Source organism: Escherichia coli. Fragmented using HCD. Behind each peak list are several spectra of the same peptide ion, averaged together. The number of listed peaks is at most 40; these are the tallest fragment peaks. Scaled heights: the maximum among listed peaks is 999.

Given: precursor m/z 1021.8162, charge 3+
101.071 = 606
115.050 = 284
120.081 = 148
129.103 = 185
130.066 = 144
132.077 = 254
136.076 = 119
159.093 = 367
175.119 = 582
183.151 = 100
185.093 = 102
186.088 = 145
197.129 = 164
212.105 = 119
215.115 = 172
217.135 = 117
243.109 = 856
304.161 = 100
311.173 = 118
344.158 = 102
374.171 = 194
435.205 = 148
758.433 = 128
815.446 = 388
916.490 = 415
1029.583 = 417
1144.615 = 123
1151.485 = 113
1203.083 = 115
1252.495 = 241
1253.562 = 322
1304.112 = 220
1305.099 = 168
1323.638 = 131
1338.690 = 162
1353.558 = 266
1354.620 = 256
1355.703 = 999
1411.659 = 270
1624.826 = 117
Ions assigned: 175.119 y1, 304.161 y2, 435.205 y3, 758.433 y6, 815.446 y7, 916.490 y8, 1029.583 y9, 1144.615 y10, 1355.703 y12, 1624.826 y15, 1203.083 y21(2+), 1304.112 y23(2+), 1354.620 y24(2+), 115.050 b2, 243.109 b3, 1253.562 b12, 1338.690 y12-NH3, 215.115 a3, 186.088 GQ internal, 212.105 PN internal, 374.171 LME internal, 101.071 immonium Q, 159.093 immonium W
First choice: GGQLTTTTEVENWPGDPNDLTGPLLMER with a sodium ion in place of a proton (+21.982 Da); the site is not settled, confident
Source protein: Thioredoxin reductase (trxB, P0A9P4) | Residues: 41-68 | Taxon: Escherichia coli